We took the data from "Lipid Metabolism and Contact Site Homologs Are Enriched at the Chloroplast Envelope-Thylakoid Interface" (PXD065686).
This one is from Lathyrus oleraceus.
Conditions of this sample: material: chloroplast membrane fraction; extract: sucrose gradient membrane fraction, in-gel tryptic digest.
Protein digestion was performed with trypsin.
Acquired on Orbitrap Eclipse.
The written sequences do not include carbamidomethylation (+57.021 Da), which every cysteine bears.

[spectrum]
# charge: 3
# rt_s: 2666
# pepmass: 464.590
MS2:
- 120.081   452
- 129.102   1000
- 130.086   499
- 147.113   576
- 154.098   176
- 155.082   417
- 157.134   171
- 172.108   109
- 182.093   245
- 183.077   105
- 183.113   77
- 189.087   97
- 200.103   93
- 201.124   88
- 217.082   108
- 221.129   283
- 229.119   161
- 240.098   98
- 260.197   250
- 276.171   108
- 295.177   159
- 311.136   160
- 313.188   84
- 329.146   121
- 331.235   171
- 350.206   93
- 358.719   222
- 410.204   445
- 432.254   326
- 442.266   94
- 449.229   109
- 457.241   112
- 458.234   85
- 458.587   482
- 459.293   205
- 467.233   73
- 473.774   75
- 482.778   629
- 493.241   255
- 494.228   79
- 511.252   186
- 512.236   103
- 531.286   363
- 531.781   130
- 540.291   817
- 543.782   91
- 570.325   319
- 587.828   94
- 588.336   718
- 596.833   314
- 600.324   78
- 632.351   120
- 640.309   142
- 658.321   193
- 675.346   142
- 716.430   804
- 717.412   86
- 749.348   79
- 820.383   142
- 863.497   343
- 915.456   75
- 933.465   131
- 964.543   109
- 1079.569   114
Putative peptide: QALDTFKEQALK
Probability correct: 99%
Modified residues: none
Formula: C62H102N16O20
Cleavages seen: 11 of 11
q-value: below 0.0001
Residues whose order the peaks leave open: none
Matched peaks: 147.11 (y1 +K), 260.20 (y2 +L), 331.24 (y3 +A), 459.29 (y4 +Q), 588.34 (y5 +E), 716.43 (y6 +K), 358.72 (y6^2), 863.50 (y7 +F), 432.25 (y7^2), 964.54 (y8 +T), 482.78 (y8^2), 1079.57 (y9 +D), 540.29 (y9^2), 596.83 (y10^2 +L), 632.35 (y11^2 +A), 200.10 (b2 +QA), 313.19 (b3 +L), 933.47 (b8), 129.10 (y1-H2O), 130.09 (y1-NH3), 442.27 (y4-NH3), 570.33 (y5-H2O), 350.21 (y6-NH3^2), 473.77 (y8-H2O^2), 531.29 (y9-H2O^2), 531.78 (y9-NH3^2), 587.83 (y10-H2O^2), 182.09 (b2-H2O), 183.08 (b2-NH3), 295.18 (b3-H2O), 410.20 (b4-H2O), 511.25 (b5-H2O), 512.24 (b5-NH3), 658.32 (b6-H2O), 915.46 (b8-H2O), 458.23 (b8-H2O^2), 172.11 (a2), 458.59 (precursor-H2O^3), 189.09 (internal-DT-CO), 201.12 (internal-LD-CO), 217.08 (internal-DT), 229.12 (internal-LD), 276.17 (internal-FK), 311.14 (internal-EQA-H2O), 329.15 (internal-EQA), 457.24 (internal-KEQA), 120.08 (Imm-F)